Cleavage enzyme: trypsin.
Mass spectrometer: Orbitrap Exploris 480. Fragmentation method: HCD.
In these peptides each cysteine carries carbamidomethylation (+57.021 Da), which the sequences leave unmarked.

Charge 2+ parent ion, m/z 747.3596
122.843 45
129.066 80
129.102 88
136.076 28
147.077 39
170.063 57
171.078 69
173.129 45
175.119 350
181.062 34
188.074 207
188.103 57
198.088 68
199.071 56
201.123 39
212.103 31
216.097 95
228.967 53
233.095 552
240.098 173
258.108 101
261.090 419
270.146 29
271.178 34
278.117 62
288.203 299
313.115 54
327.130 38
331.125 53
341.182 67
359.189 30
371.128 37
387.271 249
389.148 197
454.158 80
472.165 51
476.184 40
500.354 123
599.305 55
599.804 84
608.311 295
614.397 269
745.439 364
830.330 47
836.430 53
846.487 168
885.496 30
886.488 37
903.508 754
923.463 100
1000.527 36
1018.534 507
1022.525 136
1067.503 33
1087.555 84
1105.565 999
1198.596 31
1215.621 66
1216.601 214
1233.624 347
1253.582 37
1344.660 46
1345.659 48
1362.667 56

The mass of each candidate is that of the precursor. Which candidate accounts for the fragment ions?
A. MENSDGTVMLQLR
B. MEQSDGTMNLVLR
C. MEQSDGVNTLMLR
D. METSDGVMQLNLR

Best fit: B
Totals of matched b and y ions: 5 for A, 15 for B, 11 for C and 5 for D.

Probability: 0.99
Annotation:
- 175.12: y1+
- 188.10: internal QS-CO
- 198.09: internal QS-H2O
- 216.10: internal QS
- 233.10: a2+
- 240.10: internal EQ-H2O
- 258.11: internal EQ
- 261.09: b2+
- 271.18: y2-NH3+
- 288.20: y2+
- 313.12: internal QSD-H2O
- 331.13: internal QSD
- 387.27: y3+
- 389.15: b3+
- 476.18: b4+
- 500.35: y4+
- 608.31: y11-H2O++
- 614.40: y5+
- 745.44: y6+
- 846.49: y7+
- 885.50: y8-H2O+
- 886.49: y8-NH3+
- 903.51: y8+
- 1000.53: y9-H2O+
- 1018.53: y9+
- 1087.56: y10-H2O+
- 1105.57: y10+
- 1215.62: y11-H2O+
- 1216.60: y11-NH3+
- 1233.62: y11+
- 1344.66: y12-H2O+
- 1345.66: y12-H2O+ isotope
- 1362.67: y12+
Probable second peptide in the scan: SLSAIVSPTVNSYR, charge 2, m/z 747.40; its peaks: b2+ 201.12, b4+ 359.19, y7+ 836.43, y8+ 923.46, y9+ 1022.53